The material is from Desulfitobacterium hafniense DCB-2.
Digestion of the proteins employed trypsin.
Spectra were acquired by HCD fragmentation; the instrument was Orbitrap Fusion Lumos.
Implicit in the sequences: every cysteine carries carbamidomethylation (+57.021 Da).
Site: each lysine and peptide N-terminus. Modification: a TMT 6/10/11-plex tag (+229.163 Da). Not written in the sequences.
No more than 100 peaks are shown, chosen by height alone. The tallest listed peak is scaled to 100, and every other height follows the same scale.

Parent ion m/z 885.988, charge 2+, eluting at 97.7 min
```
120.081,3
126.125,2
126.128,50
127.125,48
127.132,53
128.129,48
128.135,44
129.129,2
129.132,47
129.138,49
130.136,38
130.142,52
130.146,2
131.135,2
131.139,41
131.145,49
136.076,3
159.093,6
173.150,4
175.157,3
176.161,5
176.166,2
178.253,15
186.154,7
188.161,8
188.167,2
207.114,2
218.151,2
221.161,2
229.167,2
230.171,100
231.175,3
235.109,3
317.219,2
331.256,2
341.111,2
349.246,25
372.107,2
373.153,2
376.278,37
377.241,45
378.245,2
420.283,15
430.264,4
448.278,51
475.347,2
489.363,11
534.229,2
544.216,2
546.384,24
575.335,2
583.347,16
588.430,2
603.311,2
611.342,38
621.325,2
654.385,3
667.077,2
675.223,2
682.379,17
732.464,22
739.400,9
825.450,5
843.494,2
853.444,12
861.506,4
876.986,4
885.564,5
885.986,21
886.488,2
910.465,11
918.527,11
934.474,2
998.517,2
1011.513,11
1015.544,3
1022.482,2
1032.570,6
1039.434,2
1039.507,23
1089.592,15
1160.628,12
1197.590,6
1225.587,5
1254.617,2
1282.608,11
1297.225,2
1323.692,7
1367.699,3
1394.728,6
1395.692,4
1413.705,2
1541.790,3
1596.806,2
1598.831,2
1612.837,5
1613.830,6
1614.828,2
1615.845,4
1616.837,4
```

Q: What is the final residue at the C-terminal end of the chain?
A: It is lysine (K).

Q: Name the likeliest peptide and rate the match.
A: FAYAGNGEWGLK 0.99

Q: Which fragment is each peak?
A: [(376.278, "y1"), (489.363, "y2"), (546.384, "y3"), (732.464, "y4"), (861.506, "y5"), (918.527, "y6"), (1032.570, "y7"), (1089.592, "y8"), (1160.628, "y9"), (1323.692, "y10"), (1394.728, "y11"), (377.241, "b1"), (448.278, "b2"), (611.342, "b3"), (682.379, "b4"), (739.400, "b5"), (853.444, "b6"), (910.465, "b7"), (1039.507, "b8"), (1225.587, "b9"), (1282.608, "b10"), (1395.692, "b11"), (843.494, "y5-H2O"), (1015.544, "y7-NH3"), (430.264, "b2-H2O"), (1022.482, "b8-NH3"), (349.246, "a1"), (420.283, "a2"), (583.347, "a3"), (654.385, "a4"), (825.450, "a6"), (1011.513, "a8"), (1197.590, "a9"), (1254.617, "a10"), (1367.699, "a11"), (876.986, "parent-H2O^2+"), (885.986, "parent^2+"), (207.114, "int(AY-CO)"), (235.109, "int(AY)"), (373.153, "int(GEW)"), (120.081, "F immonium"), (136.076, "Y immonium"), (159.093, "W immonium"), (230.171, "tag ion"), (126.125, "reporter"), (126.128, "reporter"), (127.125, "reporter"), (127.132, "reporter"), (128.129, "reporter"), (128.135, "reporter"), (129.129, "reporter"), (129.132, "reporter"), (129.138, "reporter"), (130.136, "reporter"), (130.142, "reporter"), (130.146, "reporter"), (131.135, "reporter"), (131.139, "reporter"), (131.145, "reporter"), (231.175, "tag ion iso1"), (378.245, "b1 iso1"), (886.488, "parent^2+ iso1")]

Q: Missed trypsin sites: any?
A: Missed sites: 0.

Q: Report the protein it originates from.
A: RNAP delta factor (Dhaf_4845, B8FZ88), residues 69 to 80.

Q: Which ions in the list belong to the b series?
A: b1, b2, b3, b4, b5, b6, b7, b8, b9, b10 and b11.